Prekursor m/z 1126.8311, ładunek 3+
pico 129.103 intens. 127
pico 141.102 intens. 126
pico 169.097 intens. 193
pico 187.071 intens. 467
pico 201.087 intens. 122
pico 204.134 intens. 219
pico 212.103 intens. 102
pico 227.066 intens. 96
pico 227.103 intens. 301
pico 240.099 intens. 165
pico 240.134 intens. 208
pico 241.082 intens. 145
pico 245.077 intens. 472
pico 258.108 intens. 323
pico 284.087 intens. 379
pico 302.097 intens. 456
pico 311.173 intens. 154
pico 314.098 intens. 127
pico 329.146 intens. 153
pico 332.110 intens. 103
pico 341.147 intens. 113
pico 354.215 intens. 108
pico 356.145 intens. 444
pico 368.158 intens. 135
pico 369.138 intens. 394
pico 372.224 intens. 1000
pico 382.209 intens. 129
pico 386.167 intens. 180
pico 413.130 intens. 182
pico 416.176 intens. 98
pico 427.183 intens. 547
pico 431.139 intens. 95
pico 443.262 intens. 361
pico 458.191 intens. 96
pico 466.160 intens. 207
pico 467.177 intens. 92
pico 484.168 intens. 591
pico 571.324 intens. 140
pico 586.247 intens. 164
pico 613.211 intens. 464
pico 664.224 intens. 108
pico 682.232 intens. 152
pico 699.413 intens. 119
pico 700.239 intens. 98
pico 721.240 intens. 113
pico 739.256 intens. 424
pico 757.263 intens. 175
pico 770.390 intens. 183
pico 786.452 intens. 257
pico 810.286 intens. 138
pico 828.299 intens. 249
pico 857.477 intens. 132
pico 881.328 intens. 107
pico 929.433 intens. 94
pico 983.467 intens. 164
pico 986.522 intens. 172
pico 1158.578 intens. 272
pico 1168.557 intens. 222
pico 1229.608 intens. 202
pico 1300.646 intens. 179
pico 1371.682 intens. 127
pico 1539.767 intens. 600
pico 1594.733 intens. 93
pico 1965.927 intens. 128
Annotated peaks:
y4	372.224
y17	1539.767
b5	484.168
int PEEA	427.183
int ED	245.077
int GE	187.071
b6	613.211
int GED	302.097
int PEE	356.145
b8-H2O	739.256
b4	369.138
int GED-H2O	284.087
y5	443.262
int EQ	258.108
int PE	227.103
y12	1158.578
y8	786.452
b9	828.299
y2	204.134
int APA	240.134
b5-H2O	466.160
y13	1229.608
int AP	169.097
y17++	770.390
int QEQ	386.167
y14	1300.646
b8	757.263
y10	986.522
b3	240.099
y21++	983.467
int APAA	311.173
int AEQ	329.146
b7-H2O	682.232
y6	571.324
b9-H2O	810.286
int QEQ-H2O	368.158
y9	857.477
int PAAAA	382.209
y21	1965.927
y1-H2O	129.103
int DES-H2O	314.098
y15	1371.682
int AP-CO	141.102
int AE	201.087
y7	699.413
a4	341.147
y4-H2O	354.215
b10-H2O	881.328
int DES	332.110
a3	212.103
b7	700.239
int ED-H2O	227.066
int GEDE	431.139
Peptide call: [Gln->pyro-Glu]-QAGEDESGAAEQEQPEEAPAAAAGDEASKQAPAGK (99%)
Molecular formula: C137H212N40O60
Error: -1.6 ppm
Cleavages seen: 21 of 34
Measured neutral mass: 3377.471 Da
Residues whose order the peaks leave open: Q1-G3, A10-Q14, P15-A18, P19-A20, G24-D25, P32-A33, G34-K35

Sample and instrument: The sample: material: conidial surface peptides (trypsin shaving); medium: potato dextrose agar. Protein digestion was performed with trypsin. Spectrometer: Q Exactive HF.